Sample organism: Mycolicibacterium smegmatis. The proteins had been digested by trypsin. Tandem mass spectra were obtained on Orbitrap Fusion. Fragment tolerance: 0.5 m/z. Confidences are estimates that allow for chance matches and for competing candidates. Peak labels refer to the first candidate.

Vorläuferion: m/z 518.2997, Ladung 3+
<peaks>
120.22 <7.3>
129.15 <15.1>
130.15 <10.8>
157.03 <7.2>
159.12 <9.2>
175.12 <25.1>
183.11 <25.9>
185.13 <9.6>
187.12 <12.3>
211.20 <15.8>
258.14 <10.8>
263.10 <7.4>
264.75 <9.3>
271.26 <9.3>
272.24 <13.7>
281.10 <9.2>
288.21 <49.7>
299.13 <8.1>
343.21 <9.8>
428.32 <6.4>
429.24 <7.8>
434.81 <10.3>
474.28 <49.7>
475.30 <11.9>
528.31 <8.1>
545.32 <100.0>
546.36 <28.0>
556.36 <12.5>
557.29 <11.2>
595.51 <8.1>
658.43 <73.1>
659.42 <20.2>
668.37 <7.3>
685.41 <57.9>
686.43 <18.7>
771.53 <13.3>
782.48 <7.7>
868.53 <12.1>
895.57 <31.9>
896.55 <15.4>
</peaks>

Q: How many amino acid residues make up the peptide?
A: Residue count: 13.

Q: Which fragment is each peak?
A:
175.12,y1
288.21,y2
474.28,y4
545.32,y5
658.43,y6
771.53,y7
868.53,y8
434.81,y8++
129.15,b2++
556.36,b4
685.41,b5
343.21,b5++
782.48,b6
895.57,b7
157.03,y1-H2O
271.26,y2-NH3
528.31,y5-NH3
120.22,b2-H2O++
668.37,b5-NH3
159.12,immonium W
475.30,y4 isotope
546.36,y5 isotope
659.42,y6 isotope
686.43,b5 isotope
896.55,b7 isotope

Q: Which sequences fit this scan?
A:
- KQWLEPLLAGEIR (confidence 99%)

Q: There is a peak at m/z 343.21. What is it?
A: m/z 343.21 is labelled b5++, which refers to the first 5 residues (KQWLE), charge 2+.

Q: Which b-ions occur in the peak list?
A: b2, b4, b5, b6 and b7.

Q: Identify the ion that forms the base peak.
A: Identity of m/z 545.32: y5 - the last 5 residues (AGEIR), charge 1+.

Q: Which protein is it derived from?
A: Acyl-CoA dehydrogenase (MSMEG_0102, A0QNN0), residues 121 to 133; the same sequence is also encoded elsewhere (other genes: 1).